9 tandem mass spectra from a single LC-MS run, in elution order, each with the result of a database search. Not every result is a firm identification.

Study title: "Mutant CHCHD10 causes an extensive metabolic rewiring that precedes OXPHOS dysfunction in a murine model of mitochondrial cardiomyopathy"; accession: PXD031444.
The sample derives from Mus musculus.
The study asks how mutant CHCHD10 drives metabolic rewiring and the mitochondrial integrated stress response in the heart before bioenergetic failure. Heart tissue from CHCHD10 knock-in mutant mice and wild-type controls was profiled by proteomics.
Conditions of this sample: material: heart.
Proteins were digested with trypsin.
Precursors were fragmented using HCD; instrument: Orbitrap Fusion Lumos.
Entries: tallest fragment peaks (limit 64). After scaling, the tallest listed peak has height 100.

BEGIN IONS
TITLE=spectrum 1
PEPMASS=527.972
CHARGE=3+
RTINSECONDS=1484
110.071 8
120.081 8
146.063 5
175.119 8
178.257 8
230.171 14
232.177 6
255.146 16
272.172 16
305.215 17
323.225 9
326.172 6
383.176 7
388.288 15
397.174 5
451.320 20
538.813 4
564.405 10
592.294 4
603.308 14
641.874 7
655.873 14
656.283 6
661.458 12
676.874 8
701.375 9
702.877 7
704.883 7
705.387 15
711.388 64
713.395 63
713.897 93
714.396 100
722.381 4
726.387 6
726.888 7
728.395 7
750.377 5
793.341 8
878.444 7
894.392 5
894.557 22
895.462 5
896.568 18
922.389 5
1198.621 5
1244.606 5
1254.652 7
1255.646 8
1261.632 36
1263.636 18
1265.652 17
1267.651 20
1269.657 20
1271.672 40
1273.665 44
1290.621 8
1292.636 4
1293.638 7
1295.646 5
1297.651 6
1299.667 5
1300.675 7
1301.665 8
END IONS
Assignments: y1 +R 175.119, y2 +P 272.172, y6^2 538.813, b3 +[TMTpro]-SNN[Ammonia-loss] 603.308, b4 +F 750.377, b5 +Q 878.444, b6^2 +K[TMTpro] 655.873, y2-NH3 255.146, a4 722.381, immonium F 120.081, cleaved tag 305.215
Peptide call: [TMTpro]-SNN[Ammonia-loss]FQK[TMTpro]PR
Estimated confidence: 30%
Also possible: [TMTpro]-SN[Ammonia-loss]NFQK[TMTpro]PR, 5%

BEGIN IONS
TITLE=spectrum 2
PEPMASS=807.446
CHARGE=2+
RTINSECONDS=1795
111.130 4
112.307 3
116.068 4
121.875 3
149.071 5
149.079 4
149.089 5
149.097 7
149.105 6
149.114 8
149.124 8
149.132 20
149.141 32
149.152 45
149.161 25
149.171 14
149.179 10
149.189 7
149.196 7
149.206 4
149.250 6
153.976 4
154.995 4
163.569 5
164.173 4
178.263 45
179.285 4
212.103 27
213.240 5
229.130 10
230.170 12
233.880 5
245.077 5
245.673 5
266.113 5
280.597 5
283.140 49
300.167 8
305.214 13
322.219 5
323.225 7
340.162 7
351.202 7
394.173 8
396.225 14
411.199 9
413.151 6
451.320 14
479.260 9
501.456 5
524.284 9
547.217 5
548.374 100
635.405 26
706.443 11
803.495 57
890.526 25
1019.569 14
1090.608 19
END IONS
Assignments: y1 +K[TMTpro] 451.320, y2 +P 548.374, y3 +S 635.405, y4 +A 706.443, y5 +P 803.495, y6 +S 890.526, y7 +E 1019.569, y8 +A 1090.608, b4 340.162, b5 +A 411.199, b6 +L 524.284, b5-NH3 394.173, int APN 283.140, int PNAL 396.225, cleaved tag 305.214
Peptide call: GAPNALAESPASPK[TMTpro]
Estimated confidence: 99%
Also possible: n/a
Modifications: a TMTpro tag on K14; Chemical formula: C64[13C]7H117N17[15N]2O23; Theoretical neutral mass: 1612.8745 Da; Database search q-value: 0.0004; Protein match: Nascent polypeptide-associated complex subunit alpha, muscle-specific form (Naca, P70670); Location: 1274-1287; Species: Mus musculus; Order not shown by the fragments: G1-N4

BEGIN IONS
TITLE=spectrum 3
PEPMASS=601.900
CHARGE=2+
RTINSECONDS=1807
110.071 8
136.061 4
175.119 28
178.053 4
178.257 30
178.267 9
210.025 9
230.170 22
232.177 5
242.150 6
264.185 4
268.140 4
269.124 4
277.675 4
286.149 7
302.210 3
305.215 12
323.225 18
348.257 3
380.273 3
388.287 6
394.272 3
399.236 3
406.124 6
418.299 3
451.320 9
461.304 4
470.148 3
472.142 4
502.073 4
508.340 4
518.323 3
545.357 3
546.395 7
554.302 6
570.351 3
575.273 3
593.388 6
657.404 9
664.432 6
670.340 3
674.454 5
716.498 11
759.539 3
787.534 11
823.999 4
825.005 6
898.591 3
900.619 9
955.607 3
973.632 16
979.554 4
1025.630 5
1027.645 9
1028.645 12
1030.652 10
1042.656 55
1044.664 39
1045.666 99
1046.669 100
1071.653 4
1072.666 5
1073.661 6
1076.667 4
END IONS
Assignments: y1 +R 175.119, y6 657.404, y7^2 +K[TMTpro] 545.357, b2 +LK[TMTpro] 546.395, b4 +GL 716.498, b5 +A 787.534, b5^2 394.272, b6 +L 900.619, y2-NH3 286.149, y3-NH3 399.236, a5 759.539, p-NH3^2 593.388, cleaved tag 305.215
Peptide call: LK[TMTpro]GLALQR
Estimated confidence: 85%
Also possible: n/a
Modifications: a TMTpro tag on K2; Chemical formula: C48[13C]7H100N14[15N]2O13; Theoretical neutral mass: 1201.7831 Da; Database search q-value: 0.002; Protein match: Spectrin alpha chain, non-erythrocytic 1 (Sptan1, P16546); Location: 240-247; Species: Mus musculus; Order not shown by the fragments: G3-L4

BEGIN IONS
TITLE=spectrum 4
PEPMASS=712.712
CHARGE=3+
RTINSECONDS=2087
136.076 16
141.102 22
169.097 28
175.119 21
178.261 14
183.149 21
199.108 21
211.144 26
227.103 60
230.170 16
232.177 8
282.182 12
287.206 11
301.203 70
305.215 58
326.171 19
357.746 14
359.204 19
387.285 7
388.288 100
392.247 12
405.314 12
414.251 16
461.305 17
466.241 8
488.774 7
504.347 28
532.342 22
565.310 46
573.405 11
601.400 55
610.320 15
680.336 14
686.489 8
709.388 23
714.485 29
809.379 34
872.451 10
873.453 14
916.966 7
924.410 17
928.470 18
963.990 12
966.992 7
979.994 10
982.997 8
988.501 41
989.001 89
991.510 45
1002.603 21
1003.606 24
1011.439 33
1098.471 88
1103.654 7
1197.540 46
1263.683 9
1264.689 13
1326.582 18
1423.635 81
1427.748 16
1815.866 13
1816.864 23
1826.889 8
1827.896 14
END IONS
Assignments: y1 +R 175.119, y3 +PS 359.204, y6 +PNK[TMTpro] 1002.603, y7 +T 1103.654, y8 +C[Carbamidomethyl] 1263.683, b1 +[TMTpro]-S 392.247, b3 +MS 610.320, b4 +V 709.388, b5 +Y 872.451, immonium Y 136.076, cleaved tag 305.215, b5 iso1 873.453, y6 iso1 1003.606, y8 iso1 1264.689
Peptide call: [TMTpro]-SMSVYC[Carbamidomethyl]TPNK[TMTpro]PSR selected as M+1
Estimated confidence: 60%
Also possible: n/a

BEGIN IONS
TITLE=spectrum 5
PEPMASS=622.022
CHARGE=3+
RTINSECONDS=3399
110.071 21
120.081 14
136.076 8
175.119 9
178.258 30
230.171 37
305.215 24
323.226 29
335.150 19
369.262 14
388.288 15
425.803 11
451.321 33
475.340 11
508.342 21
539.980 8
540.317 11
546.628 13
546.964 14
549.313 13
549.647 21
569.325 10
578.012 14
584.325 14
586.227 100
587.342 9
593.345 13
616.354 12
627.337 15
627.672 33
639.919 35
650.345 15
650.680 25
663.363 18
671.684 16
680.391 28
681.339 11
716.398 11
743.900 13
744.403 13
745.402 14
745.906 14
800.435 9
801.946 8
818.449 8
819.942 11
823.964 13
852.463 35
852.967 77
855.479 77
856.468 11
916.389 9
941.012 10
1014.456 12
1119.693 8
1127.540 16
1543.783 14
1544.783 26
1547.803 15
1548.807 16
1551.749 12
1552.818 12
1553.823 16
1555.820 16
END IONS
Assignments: no assignments
Peptide call: no reliable match

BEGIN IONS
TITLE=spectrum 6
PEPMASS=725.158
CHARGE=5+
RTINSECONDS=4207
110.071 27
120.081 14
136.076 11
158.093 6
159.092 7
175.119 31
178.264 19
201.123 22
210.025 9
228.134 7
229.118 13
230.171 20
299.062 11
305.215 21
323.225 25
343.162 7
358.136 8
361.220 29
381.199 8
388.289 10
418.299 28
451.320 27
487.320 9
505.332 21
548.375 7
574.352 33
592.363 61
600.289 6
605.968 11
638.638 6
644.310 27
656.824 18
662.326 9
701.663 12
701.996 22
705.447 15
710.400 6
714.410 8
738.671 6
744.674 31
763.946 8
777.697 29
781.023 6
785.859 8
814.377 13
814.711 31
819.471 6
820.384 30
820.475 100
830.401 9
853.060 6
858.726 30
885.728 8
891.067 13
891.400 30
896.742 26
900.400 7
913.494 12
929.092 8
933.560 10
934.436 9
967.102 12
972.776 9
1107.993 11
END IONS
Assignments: y1 +R 175.119, y3 +SV 361.220, y6^2 +RED 381.199, y10^2 656.824, y13^2 +AFE 830.401, y14^3 +R 605.968, y15^3 +D 644.310, y17^3 +GD 701.663, y18^3 +E 744.674, y19^3 +V 777.697, y20^3 +Q 820.384, y21^3 +D 858.726, y22^3 +N 896.742, y23^3 +L 934.436, y24^3 +D 972.776, b1 +[TMTpro]-L 418.299, b2 +S 505.332, b3 +S 592.363, b4 +I 705.447, b5 +D 820.475, b6 +L 933.560, y1-NH3 158.093, y18-NH3^2 1107.993, b2-H2O 487.320, b3-H2O 574.352, int SI 201.123, int LN 228.134, int ID 229.118, int DLN 343.162, int NDQ 358.136, immonium H 110.071, immonium F 120.081, immonium W 159.092, cleaved tag 305.215, y17^3 iso1 701.996
Peptide call: [TMTpro]-LSSIDLNDQVEGDDRAFEVWHEREDSVR selected as M+1
Estimated confidence: 95%
Also possible: n/a
Modifications: a TMTpro tag on the N-terminus; Chemical formula: C148[13C]7H239N43[15N]2O55; Theoretical neutral mass: 3619.7464 Da; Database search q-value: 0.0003; Protein match: Obscurin (Obscn, A2AAJ9); Location: 6902-6929; Species: Mus musculus; Order not shown by the fragments: G12-D13, A16-E18, V19-E22, R23-D25, S26-V27

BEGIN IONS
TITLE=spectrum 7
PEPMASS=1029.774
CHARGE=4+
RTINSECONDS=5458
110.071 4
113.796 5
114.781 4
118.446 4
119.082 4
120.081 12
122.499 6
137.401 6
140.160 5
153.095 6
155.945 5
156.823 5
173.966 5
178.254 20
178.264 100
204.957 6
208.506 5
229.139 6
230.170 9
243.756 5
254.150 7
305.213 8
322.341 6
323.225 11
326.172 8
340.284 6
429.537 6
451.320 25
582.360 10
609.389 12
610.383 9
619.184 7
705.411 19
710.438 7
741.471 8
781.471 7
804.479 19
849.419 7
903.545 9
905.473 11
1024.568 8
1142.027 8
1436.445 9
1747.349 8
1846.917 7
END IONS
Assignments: y1 +K[TMTpro] 451.320, y3 +GT 609.389, y4 +T 710.438, y5 +A 781.471, y7 +NE 1024.568, b4 705.411, b5 +V 804.479, b6 +V 903.545, int PDL 326.172, cleaved tag 305.213
Peptide call: [TMTpro]-VTEAVVATM[Oxidation]PEGLTPDLVQEAC[Carbamidomethyl]ESELNEATGTK[TMTpro] selected as M+2
Estimated confidence: 70%
Also possible: [TMTpro]-VTEAVVATMP[Oxidation]EGLTPDLVQEAC[Carbamidomethyl]ESELNEATGTK[TMTpro] selected as M+2, 5%; [TMTpro]-VTEAVVATMPEGLTP[Oxidation]DLVQEAC[Carbamidomethyl]ESELNEATGTK[TMTpro] selected as M+2, 5%
Protein match: Reticulon-4 (Rtn4, Q99P72); Location: 516-548; Species: Mus musculus

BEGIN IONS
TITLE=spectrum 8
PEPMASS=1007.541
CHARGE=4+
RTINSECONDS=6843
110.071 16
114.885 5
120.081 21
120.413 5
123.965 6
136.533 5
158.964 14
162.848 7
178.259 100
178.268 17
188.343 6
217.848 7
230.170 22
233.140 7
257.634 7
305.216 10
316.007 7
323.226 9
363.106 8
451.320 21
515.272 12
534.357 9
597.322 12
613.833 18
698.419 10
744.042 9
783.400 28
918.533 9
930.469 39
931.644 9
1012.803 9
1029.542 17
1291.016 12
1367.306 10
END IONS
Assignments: y1 +K[TMTpro] 451.320, b2 +[TMTpro]-EY 597.322, b3 +W 783.400, b4 +F 930.469, b5 +V 1029.542, immonium F 120.081, cleaved tag 305.216
Peptide call: [TMTpro]-EYWFVLTAESLSWYK[TMTpro]DEEEK[TMTpro]EK[TMTpro] selected as M+1
Estimated confidence: 60%
Also possible: n/a

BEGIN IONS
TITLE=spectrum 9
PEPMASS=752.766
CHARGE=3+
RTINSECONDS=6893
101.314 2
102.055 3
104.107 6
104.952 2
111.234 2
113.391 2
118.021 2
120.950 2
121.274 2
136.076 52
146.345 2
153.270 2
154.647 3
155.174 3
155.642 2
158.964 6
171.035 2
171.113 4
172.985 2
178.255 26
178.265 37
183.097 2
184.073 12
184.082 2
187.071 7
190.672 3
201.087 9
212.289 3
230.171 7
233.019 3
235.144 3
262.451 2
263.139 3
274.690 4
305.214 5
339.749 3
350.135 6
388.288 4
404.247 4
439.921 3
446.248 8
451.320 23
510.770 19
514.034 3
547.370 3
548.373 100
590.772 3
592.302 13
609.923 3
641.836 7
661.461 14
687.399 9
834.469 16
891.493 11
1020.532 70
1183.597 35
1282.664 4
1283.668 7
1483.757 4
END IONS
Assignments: y1 +K[TMTpro] 451.320, y2 +P 548.373, y2^2 274.690, y3 +L 661.461, b4 687.399, b5 +F 834.469, b6 +G 891.493, b7 +E 1020.532, b8 +Y 1183.597, b9 +V 1282.664, int VA 171.113, int GE 187.071, int AE 201.087, int YV-CO 235.144, int YV 263.139, int GEY 350.135, immonium E 102.055, immonium Y 136.076, cleaved tag 305.214, b9 iso1 1283.668
Peptide call: [TMTpro]-Q[Ammonia-loss]LSAFGEYVAEILPK[TMTpro]
Estimated confidence: 70%
Also possible: n/a